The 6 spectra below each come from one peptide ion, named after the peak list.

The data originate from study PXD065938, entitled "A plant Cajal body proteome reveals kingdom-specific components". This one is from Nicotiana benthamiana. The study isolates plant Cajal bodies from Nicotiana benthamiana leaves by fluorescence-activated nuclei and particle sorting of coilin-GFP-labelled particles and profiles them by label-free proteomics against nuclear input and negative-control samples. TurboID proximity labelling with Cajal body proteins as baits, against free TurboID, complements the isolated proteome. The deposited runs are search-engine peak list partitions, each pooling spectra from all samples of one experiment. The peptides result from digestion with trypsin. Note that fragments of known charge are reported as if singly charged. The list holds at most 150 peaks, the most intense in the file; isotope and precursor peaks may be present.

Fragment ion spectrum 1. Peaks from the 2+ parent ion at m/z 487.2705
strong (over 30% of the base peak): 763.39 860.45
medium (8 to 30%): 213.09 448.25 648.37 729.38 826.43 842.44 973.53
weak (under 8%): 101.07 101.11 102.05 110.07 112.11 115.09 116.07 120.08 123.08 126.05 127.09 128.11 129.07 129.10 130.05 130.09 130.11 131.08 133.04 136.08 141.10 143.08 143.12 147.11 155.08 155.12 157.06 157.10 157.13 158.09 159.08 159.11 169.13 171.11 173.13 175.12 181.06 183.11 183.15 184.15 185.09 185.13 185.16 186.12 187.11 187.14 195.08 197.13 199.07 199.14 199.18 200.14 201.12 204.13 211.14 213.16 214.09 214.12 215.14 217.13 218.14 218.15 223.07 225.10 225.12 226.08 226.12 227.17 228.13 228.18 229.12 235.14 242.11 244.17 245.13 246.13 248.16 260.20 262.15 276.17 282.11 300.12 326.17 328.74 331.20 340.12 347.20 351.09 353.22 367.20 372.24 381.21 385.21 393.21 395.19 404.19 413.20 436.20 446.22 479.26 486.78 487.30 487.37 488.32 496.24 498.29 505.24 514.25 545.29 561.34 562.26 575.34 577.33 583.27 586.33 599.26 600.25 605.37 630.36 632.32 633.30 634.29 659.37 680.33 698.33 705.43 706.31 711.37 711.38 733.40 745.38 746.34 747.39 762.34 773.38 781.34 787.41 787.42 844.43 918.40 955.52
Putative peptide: LPDSLTATR
P(correct): 0.99
Other possibilities: none close
Matched intensity: 59%
Bonds covered: 8 of 8
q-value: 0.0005
From protein: Topless-related protein 4 isoform X1 (LOC107812567, A0A1S4BWH5)
Peak assignments: 158.09 -> y1-NH3, 173.13 -> SL-CO internal, 175.12 -> y1, 183.11 -> SL-H2O internal, 183.15 -> a2, 184.15 -> a2 13C, 185.09 -> PD-CO internal, 187.14 -> LT-CO internal, 197.13 -> LT-H2O internal, 201.12 -> SL internal, 211.14 -> b2, 213.09 -> PD internal, 214.09 -> PD internal 13C, 215.14 -> LT internal, 276.17 -> y2, 282.11 -> PDS-H2O internal, 300.12 -> PDS internal, 326.17 -> b3, 347.20 -> y3, 385.21 -> a4, 395.19 -> b4-H2O, 413.20 -> b4, 448.25 -> y4, 514.25 -> PDSLT internal, 561.34 -> y5, 630.36 -> y6-H2O, 648.37 -> y6, 745.38 -> y7-H2O, 763.39 -> y7, 842.44 -> y8-H2O, 860.45 -> y8, 973.53 -> parent

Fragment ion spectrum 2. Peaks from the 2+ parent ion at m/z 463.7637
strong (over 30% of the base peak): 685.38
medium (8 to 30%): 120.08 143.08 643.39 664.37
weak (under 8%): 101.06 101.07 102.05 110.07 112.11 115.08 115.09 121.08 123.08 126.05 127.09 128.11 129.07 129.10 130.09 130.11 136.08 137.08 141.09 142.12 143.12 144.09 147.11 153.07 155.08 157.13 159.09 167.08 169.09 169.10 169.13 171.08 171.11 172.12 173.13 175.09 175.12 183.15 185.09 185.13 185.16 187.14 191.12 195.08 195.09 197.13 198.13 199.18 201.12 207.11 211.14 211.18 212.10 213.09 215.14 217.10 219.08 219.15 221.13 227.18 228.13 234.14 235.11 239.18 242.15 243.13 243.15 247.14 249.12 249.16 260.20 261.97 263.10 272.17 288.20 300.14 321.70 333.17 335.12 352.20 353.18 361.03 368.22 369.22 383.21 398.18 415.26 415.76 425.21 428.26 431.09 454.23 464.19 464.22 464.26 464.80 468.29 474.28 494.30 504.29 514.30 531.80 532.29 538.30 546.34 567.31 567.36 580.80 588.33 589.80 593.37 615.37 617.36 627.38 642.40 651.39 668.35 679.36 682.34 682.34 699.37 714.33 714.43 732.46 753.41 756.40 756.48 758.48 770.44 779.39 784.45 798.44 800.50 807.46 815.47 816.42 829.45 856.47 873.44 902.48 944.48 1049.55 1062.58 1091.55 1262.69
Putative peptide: AAVPNWLR
P(correct): 0.99
Other possibilities: none close
Matched intensity: 48%
Bonds covered: 6 of 7
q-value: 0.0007
Peak assignments: 115.09 -> a2, 143.08 -> b2, 143.12 -> AV-CO internal, 144.09 -> b2 13C, 159.09 -> imm(W), 169.13 -> VP-CO internal, 171.11 -> AV internal, 172.12 -> AV internal 13C, 175.12 -> y1, 197.13 -> VP internal, 198.13 -> VP internal 13C, 212.10 -> PN internal, 242.15 -> b3, 243.15 -> b3 13C, 288.20 -> y2, 398.18 -> PNW internal, 474.28 -> y3, 588.33 -> y4, 668.35 -> y5-NH3, 685.38 -> y5, 784.45 -> y6

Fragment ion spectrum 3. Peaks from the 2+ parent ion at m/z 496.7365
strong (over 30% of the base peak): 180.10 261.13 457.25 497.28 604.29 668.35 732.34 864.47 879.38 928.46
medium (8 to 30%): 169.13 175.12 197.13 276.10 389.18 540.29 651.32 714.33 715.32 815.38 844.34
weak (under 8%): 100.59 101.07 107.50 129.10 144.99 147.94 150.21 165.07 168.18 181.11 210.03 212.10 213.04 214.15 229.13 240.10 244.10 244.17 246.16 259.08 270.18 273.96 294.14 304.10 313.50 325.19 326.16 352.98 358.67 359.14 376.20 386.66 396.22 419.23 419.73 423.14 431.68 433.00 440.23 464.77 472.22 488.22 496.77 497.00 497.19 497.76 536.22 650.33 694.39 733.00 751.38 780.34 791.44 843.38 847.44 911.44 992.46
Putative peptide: LM[+15.9949]QM[+15.9949]PNAR
P(correct): 0.99
Other possibilities: none close
Matched intensity: 58%
Bonds covered: 6 of 7
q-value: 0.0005
Peak assignments: 101.07 -> imm(Q), 175.12 -> y1, 197.13 -> b2-CH4SO, 212.10 -> PN internal, 229.13 -> y4(2+), 246.16 -> y2, 261.13 -> b2, 276.10 -> M[+15.9949]Q internal, 294.14 -> y5-NH3(2+), 325.19 -> b3-CH4SO, 359.14 -> M[+15.9949]PN internal, 389.18 -> b3, 423.14 -> M[+15.9949]QM[+15.9949] internal, 431.68 -> y7-NH3(2+), 440.23 -> y4-NH3, 457.25 -> y4, 472.22 -> b4-CH4SO, 488.22 -> parent-NH3(2+), 536.22 -> b4, 540.29 -> y5-CH4SO, 604.29 -> y5, 668.35 -> y6-CH4SO, 715.32 -> y6-NH3, 732.34 -> y6, 815.38 -> y7-CH4SO, 879.38 -> y7, 992.46 -> parent

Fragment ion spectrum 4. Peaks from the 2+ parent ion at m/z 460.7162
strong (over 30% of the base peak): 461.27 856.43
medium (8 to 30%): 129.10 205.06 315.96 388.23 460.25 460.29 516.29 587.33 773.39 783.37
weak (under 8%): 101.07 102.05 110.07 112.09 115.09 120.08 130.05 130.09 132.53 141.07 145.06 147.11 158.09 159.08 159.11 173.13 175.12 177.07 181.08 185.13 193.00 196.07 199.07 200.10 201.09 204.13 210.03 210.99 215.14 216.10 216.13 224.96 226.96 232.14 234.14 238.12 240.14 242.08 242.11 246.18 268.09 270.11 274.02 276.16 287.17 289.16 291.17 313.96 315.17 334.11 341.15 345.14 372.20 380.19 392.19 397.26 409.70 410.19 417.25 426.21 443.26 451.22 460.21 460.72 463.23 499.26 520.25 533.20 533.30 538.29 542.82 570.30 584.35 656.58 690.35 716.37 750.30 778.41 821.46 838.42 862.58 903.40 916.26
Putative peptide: M[+15.9949]GEAQVNR
P(correct): 0.99
Other possibilities: none close
Matched intensity: 29%
Bonds covered: 7 of 7
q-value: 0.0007
Peak assignments: 101.07 -> imm(Q), 102.05 -> imm(E), 112.09 -> imm(R-NH3), 141.07 -> b2-CH4SO, 158.09 -> y1-NH3, 175.12 -> y1, 177.07 -> a2, 205.06 -> b2, 270.11 -> b3-CH4SO, 289.16 -> y2, 334.11 -> b3, 341.15 -> b4-CH4SO, 388.23 -> y3, 460.72 -> parent(2+), 499.26 -> y4-NH3, 516.29 -> y4, 533.20 -> b5, 570.30 -> y5-NH3, 587.33 -> y5, 716.37 -> y6, 773.39 -> y7

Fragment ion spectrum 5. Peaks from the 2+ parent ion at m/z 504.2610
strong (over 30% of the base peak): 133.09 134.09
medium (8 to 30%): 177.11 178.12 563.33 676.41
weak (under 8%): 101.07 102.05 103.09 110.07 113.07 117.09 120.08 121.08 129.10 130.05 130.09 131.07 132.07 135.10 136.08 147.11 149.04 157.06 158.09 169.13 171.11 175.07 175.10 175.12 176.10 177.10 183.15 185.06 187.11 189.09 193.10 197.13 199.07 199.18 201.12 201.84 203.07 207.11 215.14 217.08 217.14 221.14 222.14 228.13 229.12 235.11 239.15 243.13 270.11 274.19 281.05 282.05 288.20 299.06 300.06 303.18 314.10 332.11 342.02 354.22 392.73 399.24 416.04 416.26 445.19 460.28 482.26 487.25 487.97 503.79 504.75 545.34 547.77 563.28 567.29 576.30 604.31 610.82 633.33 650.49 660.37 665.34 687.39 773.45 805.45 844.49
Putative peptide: DSELFLQR
P(correct): 0.99
Other possibilities: none close
Matched intensity: 19%
Bonds covered: 6 of 7
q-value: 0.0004
Peak assignments: 101.07 -> imm(Q), 102.05 -> imm(E), 120.08 -> imm(F), 121.08 -> imm(F) 13C, 158.09 -> y1-NH3, 175.07 -> a2, 175.12 -> y1, 185.06 -> b2-H2O, 203.07 -> b2, 303.18 -> y2, 314.10 -> b3-H2O, 332.11 -> b3, 399.24 -> y3-NH3, 416.26 -> y3, 445.19 -> b4, 563.33 -> y4, 676.41 -> y5, 805.45 -> y6

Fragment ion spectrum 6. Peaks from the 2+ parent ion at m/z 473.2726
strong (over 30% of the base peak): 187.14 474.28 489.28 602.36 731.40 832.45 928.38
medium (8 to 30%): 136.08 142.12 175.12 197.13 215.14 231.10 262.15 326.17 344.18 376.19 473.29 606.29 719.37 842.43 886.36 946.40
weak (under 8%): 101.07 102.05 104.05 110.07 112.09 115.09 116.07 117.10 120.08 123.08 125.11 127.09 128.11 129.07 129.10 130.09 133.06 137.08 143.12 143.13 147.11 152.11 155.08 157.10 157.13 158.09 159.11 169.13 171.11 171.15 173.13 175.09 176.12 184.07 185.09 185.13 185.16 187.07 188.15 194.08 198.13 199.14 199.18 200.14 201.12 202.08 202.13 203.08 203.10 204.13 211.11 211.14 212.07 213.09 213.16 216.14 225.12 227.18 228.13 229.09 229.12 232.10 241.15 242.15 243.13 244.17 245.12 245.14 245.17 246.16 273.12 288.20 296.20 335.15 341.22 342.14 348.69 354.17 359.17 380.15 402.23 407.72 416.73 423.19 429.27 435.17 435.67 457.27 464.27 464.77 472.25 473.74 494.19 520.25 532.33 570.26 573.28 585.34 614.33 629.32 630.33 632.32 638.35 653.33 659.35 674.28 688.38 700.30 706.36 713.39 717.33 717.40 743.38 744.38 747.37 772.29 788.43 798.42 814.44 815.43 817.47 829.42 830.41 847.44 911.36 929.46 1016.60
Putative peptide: LTEILNSR
P(correct): 0.99
Other possibilities: none close
Matched intensity: 57%
Bonds covered: 7 of 7
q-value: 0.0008
Peak assignments: 102.05 -> imm(E), 112.09 -> imm(R-NH3), 158.09 -> y1-NH3, 175.12 -> y1, 176.12 -> y1 13C, 184.07 -> NS-H2O internal, 187.14 -> a2, 188.15 -> a2 13C, 197.13 -> b2-H2O, 198.13 -> b2-H2O 13C, 199.18 -> IL-CO internal, 200.14 -> LN-CO internal, 202.08 -> NS internal, 203.10 -> TE-CO internal, 213.09 -> TE-H2O internal, 215.14 -> b2, 216.14 -> b2 13C, 225.12 -> EI-H2O internal, 227.18 -> IL internal, 228.13 -> LN internal, 231.10 -> TE internal, 232.10 -> TE internal 13C, 243.13 -> EI internal, 245.12 -> y2-NH3, 245.14 -> y4(2+), 262.15 -> y2, 326.17 -> b3-H2O, 341.22 -> ILN internal, 344.18 -> b3, 359.17 -> y3-NH3, 376.19 -> y3, 407.72 -> y7-H2O(2+), 416.73 -> y7(2+), 429.27 -> a4, 457.27 -> b4, 464.27 -> parent-H2O(2+), 489.28 -> y4, 585.34 -> y5-NH3, 602.36 -> y5, 713.39 -> y6-H2O, 731.40 -> y6, 814.44 -> y7-H2O, 832.45 -> y7